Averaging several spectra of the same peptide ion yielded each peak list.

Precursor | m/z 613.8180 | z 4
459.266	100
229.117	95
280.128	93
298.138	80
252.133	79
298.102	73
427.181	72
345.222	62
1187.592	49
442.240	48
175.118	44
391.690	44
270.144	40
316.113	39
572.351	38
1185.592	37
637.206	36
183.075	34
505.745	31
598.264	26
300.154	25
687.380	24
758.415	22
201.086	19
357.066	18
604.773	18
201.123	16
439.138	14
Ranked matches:
1) TKYETELNLRMSVEADINGLR (90%)
Elemental formula: C104H174N30O36S; Source protein: Keratin, type I cytoskeletal 14 (KRT14, P02533); Protein's organism: Homo sapiens; Order taken from the database: T1-E14, G19-L20
Annotation:
175.118 → y1
345.222 → y3
459.266 → y4
572.351 → y5
687.380 → y6
758.415 → y7
442.240 → y4-NH3
298.102 → int(EAD-H2O)
300.154 → int(VEA)
316.113 → int(EAD)

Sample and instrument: Origin (species): Homo sapiens. MS2 fragmentation method: HCD.